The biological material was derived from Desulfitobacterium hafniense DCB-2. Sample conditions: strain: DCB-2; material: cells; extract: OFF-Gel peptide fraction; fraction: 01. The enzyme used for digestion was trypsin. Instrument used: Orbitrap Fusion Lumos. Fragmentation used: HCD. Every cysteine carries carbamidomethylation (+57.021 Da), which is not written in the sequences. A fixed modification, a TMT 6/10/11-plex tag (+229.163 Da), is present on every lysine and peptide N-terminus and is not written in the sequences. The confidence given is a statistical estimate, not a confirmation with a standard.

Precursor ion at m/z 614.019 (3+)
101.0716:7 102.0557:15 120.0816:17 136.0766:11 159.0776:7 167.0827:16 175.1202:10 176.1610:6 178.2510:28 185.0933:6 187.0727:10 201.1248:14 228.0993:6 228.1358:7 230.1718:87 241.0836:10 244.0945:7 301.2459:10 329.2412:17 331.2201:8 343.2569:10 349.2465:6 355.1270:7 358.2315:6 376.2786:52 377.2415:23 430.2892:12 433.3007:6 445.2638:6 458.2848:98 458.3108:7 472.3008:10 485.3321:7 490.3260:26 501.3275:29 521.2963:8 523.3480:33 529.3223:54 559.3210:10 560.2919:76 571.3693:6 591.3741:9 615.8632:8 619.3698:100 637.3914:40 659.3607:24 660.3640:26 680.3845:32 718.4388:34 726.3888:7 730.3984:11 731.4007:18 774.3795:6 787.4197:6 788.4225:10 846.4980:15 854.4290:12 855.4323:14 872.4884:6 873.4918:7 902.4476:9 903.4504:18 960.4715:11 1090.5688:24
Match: FLEVQEDINFK (99%)
Molecular formula: C80[13C]8H136N16[15N]2O24
Monoisotopic mass: 1839.0184 Da
Share of listed intensity explained: 39%
Cleavages seen: 9 of 10
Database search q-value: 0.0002
Source protein: MscS Mechanosensitive ion channel (Dhaf_0942, B8FYB8)
Location: 326-336
Species: Desulfitobacterium hafniense
Explained peaks: 101.0716 -> immonium Q | 102.0557 -> immonium E | 120.0816 -> immonium F | 230.1718 -> cleaved tag | 349.2465 -> a1 | 376.2786 -> y1 | 377.2415 -> b1 | 490.3260 -> b2 | 523.3480 -> y2 | 591.3741 -> a3 | 619.3698 -> b3 | 637.3914 -> y3 | 718.4388 -> b4 | 846.4980 -> b5 | 1090.5688 -> b7